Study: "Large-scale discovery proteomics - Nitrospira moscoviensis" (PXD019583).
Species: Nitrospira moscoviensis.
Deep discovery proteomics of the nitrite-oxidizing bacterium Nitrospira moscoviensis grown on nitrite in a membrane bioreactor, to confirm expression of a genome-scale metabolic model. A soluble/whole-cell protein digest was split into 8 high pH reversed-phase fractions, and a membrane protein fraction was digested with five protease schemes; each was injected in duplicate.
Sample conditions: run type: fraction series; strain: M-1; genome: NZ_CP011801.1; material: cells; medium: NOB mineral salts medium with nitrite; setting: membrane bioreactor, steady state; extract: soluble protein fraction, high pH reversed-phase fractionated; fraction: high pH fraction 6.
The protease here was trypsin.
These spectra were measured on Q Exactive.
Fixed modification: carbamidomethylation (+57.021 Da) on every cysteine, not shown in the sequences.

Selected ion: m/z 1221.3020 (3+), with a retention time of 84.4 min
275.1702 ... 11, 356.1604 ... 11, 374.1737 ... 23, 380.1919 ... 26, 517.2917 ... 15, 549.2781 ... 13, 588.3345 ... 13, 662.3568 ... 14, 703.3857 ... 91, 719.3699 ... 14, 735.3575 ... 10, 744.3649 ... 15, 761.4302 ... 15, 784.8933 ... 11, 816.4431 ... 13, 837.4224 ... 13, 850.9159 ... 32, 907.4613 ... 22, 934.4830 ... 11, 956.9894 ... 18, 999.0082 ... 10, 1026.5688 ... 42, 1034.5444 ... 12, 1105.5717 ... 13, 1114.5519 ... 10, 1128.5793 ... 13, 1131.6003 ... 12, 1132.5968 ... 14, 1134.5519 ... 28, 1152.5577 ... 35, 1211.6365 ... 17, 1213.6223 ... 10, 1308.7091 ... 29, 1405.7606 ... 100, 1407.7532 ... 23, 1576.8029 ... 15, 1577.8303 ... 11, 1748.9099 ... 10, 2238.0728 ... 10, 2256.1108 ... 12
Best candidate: ELMVQVHDTVPHTVNIVTAGNPPGQPIEVALEAGK at M+1 0.90
Intensity explained: 83% | Backbone bonds with an ion: 16 of 34 | Neutral mass: 3660.884 Da (M+1 peak)
Marked peaks: y3 275.1702, b3-H2O 356.1604, b3 374.1737, internal PPGQ 380.1919, y5 517.2917, internal PHTVN 549.2781, y6 588.3345, internal PHTVNI 662.3568, y14 2+ 703.3857, b13-H2O 2+ 735.3575, b13 2+ 744.3649, b14-H2O 2+ 784.8933, y8 816.4431, b7 837.4224, b15 2+ 850.9159, b16 2+ 907.4613, b17 2+ 956.9894, b18-NH3 2+ 999.0082, y10 1026.5688, b19-NH3 2+ 1034.5444, b21 2+ 1128.5793, b10-H2O 1134.5519, b10 1152.5577, y12 1211.6365, y13 1308.7091, y14 1405.7606, y16 1576.8029, y18 1748.9099, b21 2256.1108